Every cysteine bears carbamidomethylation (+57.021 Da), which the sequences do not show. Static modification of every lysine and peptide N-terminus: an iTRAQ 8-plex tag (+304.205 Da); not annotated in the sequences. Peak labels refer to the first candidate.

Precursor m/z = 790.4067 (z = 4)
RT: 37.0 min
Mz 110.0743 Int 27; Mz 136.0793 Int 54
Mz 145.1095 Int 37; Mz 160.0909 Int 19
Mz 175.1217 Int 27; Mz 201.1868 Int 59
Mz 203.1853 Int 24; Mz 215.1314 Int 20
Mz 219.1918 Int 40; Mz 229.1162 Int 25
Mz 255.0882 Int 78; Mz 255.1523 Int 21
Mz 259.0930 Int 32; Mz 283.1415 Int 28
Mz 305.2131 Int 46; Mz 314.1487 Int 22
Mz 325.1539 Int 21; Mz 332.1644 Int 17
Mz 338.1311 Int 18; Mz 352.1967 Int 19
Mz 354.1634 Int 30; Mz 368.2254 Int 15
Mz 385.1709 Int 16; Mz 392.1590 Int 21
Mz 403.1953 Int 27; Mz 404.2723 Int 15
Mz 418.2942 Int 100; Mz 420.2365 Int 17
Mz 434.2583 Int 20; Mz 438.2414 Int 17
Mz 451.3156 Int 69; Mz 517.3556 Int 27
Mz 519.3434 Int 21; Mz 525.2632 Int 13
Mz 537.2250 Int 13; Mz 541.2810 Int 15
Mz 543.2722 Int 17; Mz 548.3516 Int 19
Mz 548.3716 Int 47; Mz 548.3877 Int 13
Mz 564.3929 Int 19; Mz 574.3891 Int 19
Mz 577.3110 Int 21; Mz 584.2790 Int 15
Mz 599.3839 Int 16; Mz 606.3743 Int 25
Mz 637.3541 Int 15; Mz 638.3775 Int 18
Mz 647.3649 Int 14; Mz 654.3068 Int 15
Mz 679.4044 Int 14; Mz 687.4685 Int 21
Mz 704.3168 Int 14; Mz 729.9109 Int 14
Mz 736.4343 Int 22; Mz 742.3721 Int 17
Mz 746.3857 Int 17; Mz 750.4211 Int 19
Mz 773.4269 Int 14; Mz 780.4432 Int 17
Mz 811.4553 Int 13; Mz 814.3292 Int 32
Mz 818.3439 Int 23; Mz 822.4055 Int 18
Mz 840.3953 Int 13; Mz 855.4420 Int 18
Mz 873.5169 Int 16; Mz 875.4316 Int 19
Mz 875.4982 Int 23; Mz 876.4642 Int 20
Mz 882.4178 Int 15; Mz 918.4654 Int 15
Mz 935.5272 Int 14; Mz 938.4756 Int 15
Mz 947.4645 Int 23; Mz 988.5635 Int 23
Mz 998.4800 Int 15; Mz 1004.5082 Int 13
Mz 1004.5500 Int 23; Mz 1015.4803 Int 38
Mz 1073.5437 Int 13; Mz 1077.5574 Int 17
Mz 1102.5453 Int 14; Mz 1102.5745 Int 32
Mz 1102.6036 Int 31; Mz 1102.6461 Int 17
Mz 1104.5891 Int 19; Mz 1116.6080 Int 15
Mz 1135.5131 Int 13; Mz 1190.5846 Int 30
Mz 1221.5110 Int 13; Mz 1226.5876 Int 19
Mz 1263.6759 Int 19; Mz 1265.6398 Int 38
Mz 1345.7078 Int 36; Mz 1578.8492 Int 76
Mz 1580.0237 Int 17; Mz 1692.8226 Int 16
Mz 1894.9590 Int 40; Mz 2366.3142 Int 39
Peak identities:
* 451.3156 = y1 +K
* 873.5169 = y5
* 1116.6080 = y8 +GAD
* 1263.6759 = y9 +F
* 746.3857 = y11^2 +VE
* 855.4420 = y13^2 +FA
* 418.2942 = b1 +L
* 519.3434 = b2 +T
* 606.3743 = b3 +S
* 988.5635 = b7
* 1102.6036 = b8 +N
* 1692.8226 = y13-NH3
* 938.4756 = y15-H2O^2
* 1345.7078 = b10-NH3
* 305.2131 = tag ion
Peptide call: LTSPGDLNYPSFAVEFGADHGEVK
Confidence in the match: 90%
Calculated monoisotopic mass: 3157.6182 Da | Mass error: -6.5 ppm | Cleavages seen: 11 of 23 | Neutral mass: 3157.598 Da | Residues the ladder does not order: P4-L7, Y9-S11, F12-A13, V14-E15, G17-D19, H20-V23

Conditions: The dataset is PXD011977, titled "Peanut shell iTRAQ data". Species of origin: Arachis hypogaea. Recorded for this sample: run type: fraction series; material: shell; extract: high-pH reversed-phase peptide fraction; itraq channels: mixed treatment conditions. Protein cleavage by trypsin. Instrument: TripleTOF 5600.